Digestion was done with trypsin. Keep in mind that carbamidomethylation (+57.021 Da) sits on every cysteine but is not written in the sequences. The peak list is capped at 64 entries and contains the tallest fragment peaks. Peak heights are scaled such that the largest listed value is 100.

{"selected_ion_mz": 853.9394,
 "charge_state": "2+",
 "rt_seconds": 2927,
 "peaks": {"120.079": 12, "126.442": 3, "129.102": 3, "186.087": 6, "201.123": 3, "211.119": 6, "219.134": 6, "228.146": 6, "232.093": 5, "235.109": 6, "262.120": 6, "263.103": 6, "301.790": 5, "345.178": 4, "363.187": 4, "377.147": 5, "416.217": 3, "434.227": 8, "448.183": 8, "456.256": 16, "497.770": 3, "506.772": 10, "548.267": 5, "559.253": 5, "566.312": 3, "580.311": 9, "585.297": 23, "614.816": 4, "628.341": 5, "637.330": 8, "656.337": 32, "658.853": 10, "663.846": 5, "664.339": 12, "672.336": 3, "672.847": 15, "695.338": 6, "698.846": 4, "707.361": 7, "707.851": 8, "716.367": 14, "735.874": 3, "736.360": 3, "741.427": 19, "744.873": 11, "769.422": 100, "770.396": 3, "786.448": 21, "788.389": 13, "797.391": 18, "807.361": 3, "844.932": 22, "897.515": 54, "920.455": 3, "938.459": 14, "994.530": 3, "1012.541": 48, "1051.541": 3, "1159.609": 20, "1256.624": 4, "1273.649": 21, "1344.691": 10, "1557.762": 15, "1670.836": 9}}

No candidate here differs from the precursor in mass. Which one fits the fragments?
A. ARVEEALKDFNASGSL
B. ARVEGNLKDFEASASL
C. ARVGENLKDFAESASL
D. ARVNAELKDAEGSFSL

Option A, ARVEEALKDFNASGSL. Matched b and y ion counts: 24 for A, 5 for B, 4 for C and 4 for D.

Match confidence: 99%
Fragment ions: {"120.079": "immonium F", "186.087": "int(NA)", "201.123": "y2-H2O+", "211.119": "b2-NH3+", "219.134": "y2+", "228.146": "b2+", "232.093": "int(SGS)", "235.109": "int(DF-CO)", "262.120": "int(FN)", "263.103": "int(DF)", "345.178": "y4-H2O+", "363.187": "y4+", "377.147": "int(DFN)", "416.217": "y5-H2O+", "434.227": "y5+", "448.183": "int(DFNA)", "456.256": "b4+", "497.770": "b9-H2O++", "506.772": "b9++", "548.267": "y6+", "580.311": "b10++", "585.297": "b5+", "628.341": "a6+", "637.330": "b11++", "656.337": "b6+", "663.846": "b12-H2O++", "664.339": "b12-NH3++", "672.847": "b12++", "695.338": "y7+", "707.361": "b13-H2O++", "707.851": "b13-NH3++", "716.367": "b13++", "735.874": "b14-H2O++", "736.360": "b14-NH3++", "741.427": "a7+", "744.873": "b14++", "769.422": "b7+", "788.389": "b15++", "844.932": "prec-H2O++", "897.515": "b8+", "920.455": "y9-H2O+", "938.459": "y9+", "994.530": "b9-H2O+", "1012.541": "b9+", "1051.541": "y10+", "1159.609": "b10+", "1256.624": "b11-NH3+", "1273.649": "b11+", "1344.691": "b12+", "1557.762": "b15-H2O+"}